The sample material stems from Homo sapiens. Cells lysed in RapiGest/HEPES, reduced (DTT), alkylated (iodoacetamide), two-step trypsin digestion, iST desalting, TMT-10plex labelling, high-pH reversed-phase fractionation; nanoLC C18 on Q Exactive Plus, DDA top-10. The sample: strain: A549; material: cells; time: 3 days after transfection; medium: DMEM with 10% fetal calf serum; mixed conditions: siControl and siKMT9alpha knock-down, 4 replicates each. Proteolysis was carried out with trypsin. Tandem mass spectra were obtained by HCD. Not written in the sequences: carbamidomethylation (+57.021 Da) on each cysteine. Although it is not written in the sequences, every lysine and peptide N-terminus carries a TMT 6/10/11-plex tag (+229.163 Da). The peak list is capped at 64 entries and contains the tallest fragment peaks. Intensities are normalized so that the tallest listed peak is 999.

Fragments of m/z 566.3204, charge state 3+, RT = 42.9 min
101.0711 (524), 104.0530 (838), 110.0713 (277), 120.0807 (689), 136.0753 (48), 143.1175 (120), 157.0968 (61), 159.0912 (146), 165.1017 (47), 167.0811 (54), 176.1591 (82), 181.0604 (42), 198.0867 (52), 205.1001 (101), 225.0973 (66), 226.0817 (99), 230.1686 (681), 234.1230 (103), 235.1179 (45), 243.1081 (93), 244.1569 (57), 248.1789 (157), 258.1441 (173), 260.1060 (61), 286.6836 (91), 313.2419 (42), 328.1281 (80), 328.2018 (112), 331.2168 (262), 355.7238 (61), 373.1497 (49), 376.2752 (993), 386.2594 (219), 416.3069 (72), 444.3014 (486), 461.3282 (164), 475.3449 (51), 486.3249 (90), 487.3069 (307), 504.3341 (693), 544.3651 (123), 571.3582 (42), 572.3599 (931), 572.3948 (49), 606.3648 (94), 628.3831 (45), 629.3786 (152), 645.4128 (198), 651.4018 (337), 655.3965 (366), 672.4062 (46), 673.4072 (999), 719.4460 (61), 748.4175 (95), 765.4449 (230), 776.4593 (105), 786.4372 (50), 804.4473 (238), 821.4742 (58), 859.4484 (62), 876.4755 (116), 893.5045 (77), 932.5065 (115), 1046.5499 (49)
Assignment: TLQTMQNFQK
Confidence in the match: almost certain
Also possible: none in contention
Modifications: only the fixed ones
Elemental formula: C69[13C]8H127N17[15N]2O21S
Monoisotopic mass: 1695.9384 Da
Explained intensity: 75%
Bond coverage: 9 of 9
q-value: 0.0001
From protein: Charged multivesicular body protein 2b (CHMP2B, Q9UQN3)
Protein positions: 121-130
Organism: Homo sapiens
Order not shown by the fragments: none
Fragment ions:
101.0711 524 immonium Q
104.0530 838 immonium M
110.0713 277 unknown
120.0807 689 immonium F
136.0753 48 unknown
143.1175 120 unknown
157.0968 61 unknown
159.0912 146 unknown
165.1017 47 unknown
167.0811 54 unknown
176.1591 82 unknown
181.0604 42 unknown
198.0867 52 unknown
205.1001 101 unknown
225.0973 66 unknown
226.0817 99 unknown
230.1686 681 whole tag
234.1230 103 unknown
235.1179 45 unknown
243.1081 93 internal-QN
244.1569 57 y(2)-17^2
248.1789 157 unknown
258.1441 173 unknown
260.1060 61 internal-MQ
286.6836 91 unknown
313.2419 42 unknown
328.1281 80 unknown
328.2018 112 unknown
331.2168 262 b(1)
355.7238 61 unknown
373.1497 49 unknown
376.2752 993 y(1)
386.2594 219 unknown
416.3069 72 a(2)
444.3014 486 b(2)
461.3282 164 unknown
475.3449 51 unknown
486.3249 90 y(2)-18
487.3069 307 y(2)-17
504.3341 693 y(2)
544.3651 123 a(3)
571.3582 42 unknown
572.3599 931 b(3)
572.3948 49 unknown
606.3648 94 unknown
628.3831 45 unknown
629.3786 152 unknown
645.4128 198 a(4)
651.4018 337 y(3)
655.3965 366 b(4)-18
672.4062 46 unknown
673.4072 999 b(4)
719.4460 61 unknown
748.4175 95 y(4)-17
765.4449 230 y(4)
776.4593 105 unknown
786.4372 50 b(5)-18
804.4473 238 b(5)
821.4742 58 unknown
859.4484 62 unknown
876.4755 116 y(5)-17
893.5045 77 y(5)
932.5065 115 b(6)
1046.5499 49 b(7)